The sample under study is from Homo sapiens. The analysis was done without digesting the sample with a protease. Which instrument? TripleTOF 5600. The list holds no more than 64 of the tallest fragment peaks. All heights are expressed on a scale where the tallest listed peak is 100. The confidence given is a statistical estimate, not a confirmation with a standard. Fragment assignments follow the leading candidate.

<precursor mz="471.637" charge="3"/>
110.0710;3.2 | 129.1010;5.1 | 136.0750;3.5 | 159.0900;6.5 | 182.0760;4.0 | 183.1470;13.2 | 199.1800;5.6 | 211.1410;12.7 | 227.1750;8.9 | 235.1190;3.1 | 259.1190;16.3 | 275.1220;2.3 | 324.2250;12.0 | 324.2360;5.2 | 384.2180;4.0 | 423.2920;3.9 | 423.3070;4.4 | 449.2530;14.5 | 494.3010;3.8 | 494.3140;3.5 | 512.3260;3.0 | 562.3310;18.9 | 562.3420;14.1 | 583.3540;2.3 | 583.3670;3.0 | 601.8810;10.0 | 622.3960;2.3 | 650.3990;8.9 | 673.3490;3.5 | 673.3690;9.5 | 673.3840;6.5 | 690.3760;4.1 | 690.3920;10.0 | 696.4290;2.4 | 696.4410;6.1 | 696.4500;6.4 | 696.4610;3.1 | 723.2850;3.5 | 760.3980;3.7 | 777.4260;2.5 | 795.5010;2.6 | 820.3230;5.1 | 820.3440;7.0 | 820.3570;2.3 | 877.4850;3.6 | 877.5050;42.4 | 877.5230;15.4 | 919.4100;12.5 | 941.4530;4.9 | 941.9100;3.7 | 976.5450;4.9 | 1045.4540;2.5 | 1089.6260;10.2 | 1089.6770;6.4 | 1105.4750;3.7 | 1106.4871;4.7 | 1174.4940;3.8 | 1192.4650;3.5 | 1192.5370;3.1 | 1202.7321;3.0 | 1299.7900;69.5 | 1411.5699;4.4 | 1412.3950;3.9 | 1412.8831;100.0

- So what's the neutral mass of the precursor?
  Applying (m/z − 1.00728) × 3 yields 1411.889 Da.

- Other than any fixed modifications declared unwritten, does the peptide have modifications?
  None.

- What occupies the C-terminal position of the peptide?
  Tyrosine, i.e. Y.

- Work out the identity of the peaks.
  y1 +Y 182.0760, y4 +KAI 494.3010, y5 +K 622.3960, y8 +PSA 877.5230, y9 +V 976.5450, y10 +L 1089.6770, y11 +I 1202.7321, y11 2+ 601.8810, y12 +P 1299.7900, y12 2+ 650.3990, b2 +LP 211.1410, b3 +I 324.2250, a2 183.1470, p 1412.8831, internal PSAK 384.2180, internal PILV 423.2920, internal PSAKKA 583.3540, Imm-Y 136.0750

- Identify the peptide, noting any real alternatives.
  - LPILVPSAKKAIY	99%

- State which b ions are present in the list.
  b2 and b3.

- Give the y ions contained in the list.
  y1, y4, y5, y8, y9, y10, y11 and y12.

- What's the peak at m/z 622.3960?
  At m/z 622.3960 the ion is y5, which denotes the last 5 residues (KKAIY), charge 1+.

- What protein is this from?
  Glycosyltransferase 8 domain-containing protein 1 (GLT8D1, Q68CQ7), residues 157 to 169.